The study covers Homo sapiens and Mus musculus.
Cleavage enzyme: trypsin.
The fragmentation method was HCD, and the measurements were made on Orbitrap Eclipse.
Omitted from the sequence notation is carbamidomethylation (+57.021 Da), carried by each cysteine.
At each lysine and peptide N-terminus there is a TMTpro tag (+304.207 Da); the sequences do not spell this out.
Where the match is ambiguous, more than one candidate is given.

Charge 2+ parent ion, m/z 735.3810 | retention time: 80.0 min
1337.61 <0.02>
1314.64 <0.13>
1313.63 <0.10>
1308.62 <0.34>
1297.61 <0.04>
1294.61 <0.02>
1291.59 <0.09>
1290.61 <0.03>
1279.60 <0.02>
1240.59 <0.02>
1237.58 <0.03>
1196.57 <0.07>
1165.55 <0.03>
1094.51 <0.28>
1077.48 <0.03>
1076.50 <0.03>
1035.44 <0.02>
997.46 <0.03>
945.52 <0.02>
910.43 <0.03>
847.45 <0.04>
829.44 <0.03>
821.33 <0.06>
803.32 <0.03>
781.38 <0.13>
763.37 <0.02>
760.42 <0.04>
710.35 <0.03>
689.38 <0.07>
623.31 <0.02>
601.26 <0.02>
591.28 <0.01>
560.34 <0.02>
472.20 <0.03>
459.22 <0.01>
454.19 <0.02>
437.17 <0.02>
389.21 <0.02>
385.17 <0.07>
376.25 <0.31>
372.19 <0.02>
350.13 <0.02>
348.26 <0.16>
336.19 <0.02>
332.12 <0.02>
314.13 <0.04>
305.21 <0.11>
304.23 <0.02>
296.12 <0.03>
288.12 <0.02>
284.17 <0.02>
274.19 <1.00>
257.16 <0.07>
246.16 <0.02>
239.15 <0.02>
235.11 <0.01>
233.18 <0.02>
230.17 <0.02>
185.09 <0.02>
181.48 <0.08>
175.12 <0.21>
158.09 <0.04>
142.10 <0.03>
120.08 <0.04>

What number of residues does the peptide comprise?
Length: 11 residues.

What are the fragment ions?
ion	m/z
y(1)	175.12
y(2)	274.19
y(3)	389.21
y(5)	623.31
y(6)	710.35
y(7)	781.38
y(8)	910.43
y(9)	997.46
y(10)	1094.51
b(1)	376.25
b(3)	560.34
b(4)	689.38
b(5)	760.42
b(6)	847.45
b(9)	1196.57
y(1)-NH3	158.09
y(2)-NH3	257.16
y(3)-NH3	372.19
y(4)-NH3	459.22
y(7)-H2O	763.37
y(10)-H2O	1076.50
y(10)-NH3	1077.48
b(6)-H2O	829.44
a(1)	348.26
int PS	185.09
int SF	235.11
int SEA	288.12
int PSE-H2O	296.12
int PSE	314.13
int FSD-H2O	332.12
int FSD	350.13
int PSEA	385.17
int SFSD	437.17
int PSEAS	472.20
F immonium	120.08
cleaved tag	305.21

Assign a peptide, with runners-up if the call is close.
APSEASFSDVR
Confidence: confident